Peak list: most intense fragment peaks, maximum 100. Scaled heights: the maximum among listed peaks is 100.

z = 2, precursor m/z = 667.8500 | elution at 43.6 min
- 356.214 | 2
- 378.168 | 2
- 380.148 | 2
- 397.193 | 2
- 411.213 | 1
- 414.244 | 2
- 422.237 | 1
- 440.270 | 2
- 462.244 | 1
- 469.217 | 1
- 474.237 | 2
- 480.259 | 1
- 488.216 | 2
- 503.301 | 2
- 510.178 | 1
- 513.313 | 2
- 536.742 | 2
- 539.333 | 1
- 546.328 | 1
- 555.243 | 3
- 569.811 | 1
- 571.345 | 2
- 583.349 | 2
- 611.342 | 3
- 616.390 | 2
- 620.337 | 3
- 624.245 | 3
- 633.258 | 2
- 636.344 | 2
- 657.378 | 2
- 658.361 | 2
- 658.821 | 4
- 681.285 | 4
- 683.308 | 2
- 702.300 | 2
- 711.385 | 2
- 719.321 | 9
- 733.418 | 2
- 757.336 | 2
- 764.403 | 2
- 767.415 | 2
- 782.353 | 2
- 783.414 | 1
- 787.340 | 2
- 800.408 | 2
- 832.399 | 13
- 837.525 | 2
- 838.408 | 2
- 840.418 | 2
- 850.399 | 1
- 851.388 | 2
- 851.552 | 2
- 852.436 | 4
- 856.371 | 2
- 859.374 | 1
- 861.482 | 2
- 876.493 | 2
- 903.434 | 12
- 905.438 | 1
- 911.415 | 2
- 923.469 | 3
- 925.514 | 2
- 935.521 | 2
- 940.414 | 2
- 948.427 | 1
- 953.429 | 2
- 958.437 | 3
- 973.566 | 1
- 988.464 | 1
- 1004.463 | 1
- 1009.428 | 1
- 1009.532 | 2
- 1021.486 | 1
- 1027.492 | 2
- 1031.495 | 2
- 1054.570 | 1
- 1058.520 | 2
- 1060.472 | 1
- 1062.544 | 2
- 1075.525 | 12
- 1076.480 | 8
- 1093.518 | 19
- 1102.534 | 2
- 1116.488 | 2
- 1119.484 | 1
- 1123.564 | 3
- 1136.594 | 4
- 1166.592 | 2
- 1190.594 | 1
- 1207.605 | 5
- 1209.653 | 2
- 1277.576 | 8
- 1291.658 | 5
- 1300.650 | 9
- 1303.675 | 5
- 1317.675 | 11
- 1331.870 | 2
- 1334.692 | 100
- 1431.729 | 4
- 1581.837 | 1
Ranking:
- KIW[+3.9949]ALEEENAK, 40%
- something else, 60%
Measured neutral mass: 1333.685 Da
Peak identities:
* 719.321 = y6
* 832.399 = y7
* 903.434 = y8
* 1093.518 = y9
* 503.301 = b4
* 616.390 = b5
* 702.300 = y6-NH3
* 1075.525 = y9-H2O
* 1076.480 = y9-NH3
* 414.244 = b3-H2O
* 1334.692 = precursor

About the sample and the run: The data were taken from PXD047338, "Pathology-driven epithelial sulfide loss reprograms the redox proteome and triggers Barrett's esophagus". Derived from Homo sapiens. Sample details: material: esophageal biopsy. Digestion protease: trypsin. Data acquired on timsTOF Pro 2.